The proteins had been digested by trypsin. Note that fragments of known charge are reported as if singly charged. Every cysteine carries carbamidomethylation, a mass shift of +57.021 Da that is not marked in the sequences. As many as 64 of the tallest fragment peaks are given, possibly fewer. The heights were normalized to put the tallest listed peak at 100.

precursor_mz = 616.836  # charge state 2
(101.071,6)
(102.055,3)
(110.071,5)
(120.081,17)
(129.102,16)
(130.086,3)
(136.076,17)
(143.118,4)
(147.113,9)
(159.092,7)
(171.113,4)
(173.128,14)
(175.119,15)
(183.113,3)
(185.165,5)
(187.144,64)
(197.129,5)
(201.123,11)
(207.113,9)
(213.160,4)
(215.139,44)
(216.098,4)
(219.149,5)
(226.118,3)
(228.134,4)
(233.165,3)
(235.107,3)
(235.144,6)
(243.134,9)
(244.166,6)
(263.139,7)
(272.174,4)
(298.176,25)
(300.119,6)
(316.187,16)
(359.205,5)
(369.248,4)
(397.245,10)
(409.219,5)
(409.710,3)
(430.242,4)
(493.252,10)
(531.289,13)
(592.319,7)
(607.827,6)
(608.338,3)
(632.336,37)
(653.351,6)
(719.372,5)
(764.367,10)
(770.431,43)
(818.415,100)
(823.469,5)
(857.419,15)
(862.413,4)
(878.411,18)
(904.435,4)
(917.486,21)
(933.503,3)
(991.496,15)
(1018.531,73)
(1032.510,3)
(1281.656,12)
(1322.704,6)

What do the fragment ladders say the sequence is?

For precursor m/z 616.836 and charge 2+: neutral mass 1231.657 Da.

y ladder as read from the C-terminus, with water plus a proton (19.018) as the base:
y1 175.119: +156.101 = R
y2 272.174: +97.055 = P
y3 359.205: +87.031 = S
y4 430.242: +71.037 = A
y5 531.289: +101.047 = T
y6 632.336: +101.047 = T
y7 818.415: +186.079 = W
y8 917.486: +99.071 = V
y9 1018.531: +101.045 = T
Whole peptide (MH+) minus the last y ion: 214.13 = perhaps L/I + T (order unknown)

For the b series, read from the N-terminus and start from a proton (1.007):
b2 215.139: +214.132 = perhaps L/I + T (order unknown)
b3 316.187: +101.048 = T

Together the steps give [gap 214.132]TVWTTASPR, with each open stretch written as its mass.

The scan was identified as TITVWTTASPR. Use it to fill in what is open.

214.132 = TI (calculated 214.132)
Its calculated mass is 1231.656 Da, and the precursor gives 1231.657.

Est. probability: 99%
Labelled peaks: imm W at 159.092, internal TV-28 at 173.128, y1 at 175.119, internal TV-18 at 183.113, a2 at 187.144, b2-18 at 197.129, internal TV at 201.123, b2 at 215.139, y2 at 272.174, b3-18 at 298.176, b3 at 316.187, y3 at 359.205, b4-18 at 397.245, y7^2 at 409.710, y4 at 430.242, y5 at 531.289, precursor-18^2 at 607.827, y6 at 632.336, y7 at 818.415, y8 at 917.486, y9 at 1018.531